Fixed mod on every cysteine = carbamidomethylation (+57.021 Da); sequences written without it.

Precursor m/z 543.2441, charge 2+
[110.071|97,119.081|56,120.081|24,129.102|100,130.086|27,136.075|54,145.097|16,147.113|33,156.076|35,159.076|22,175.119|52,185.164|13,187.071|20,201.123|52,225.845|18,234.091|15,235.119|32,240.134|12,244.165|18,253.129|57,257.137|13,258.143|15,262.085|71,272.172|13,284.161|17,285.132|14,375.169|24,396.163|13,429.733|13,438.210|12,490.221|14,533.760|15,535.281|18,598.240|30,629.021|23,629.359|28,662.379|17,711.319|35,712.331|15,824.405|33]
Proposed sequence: TCIICGQPH
Probability correct: 99%
Calculated monoisotopic mass: 1084.4794 Da | Error: -5.3 ppm | Organism: Homo sapiens | Order taken from the database: T1-C2, G6-Q7
Fragment matches: {"H immonium": 110.071, "y(1)": 156.076, "a(2)": 234.091, "y(2)-H2O": 235.119, "y(2)": 253.129, "b(2)": 262.085, "b(3)": 375.169, "y(4)": 438.210, "y(5)": 598.240, "y(6)": 711.319, "y(7)": 824.405}

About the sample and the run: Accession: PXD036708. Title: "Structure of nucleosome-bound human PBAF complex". Derived from Homo sapiens. PBAF (expressed in Expi293F cells) mixed 1:1 with acetylated nucleosome plus ADP-BeF3, cross-linked with DSS, acetone precipitated, reduced, alkylated, trypsin digested, C18 desalted; EASY-nLC, Q Exactive DDA, pLink2 analysis. The sample: strain: Expi293F; material: purified recombinant PBAF complex bound to acetylated nucleosome; treatment: DSS cross-linking with ADP-BeF3. Proteins were cut into peptides with trypsin. Spectra were recorded on Q Exactive using HCD fragmentation.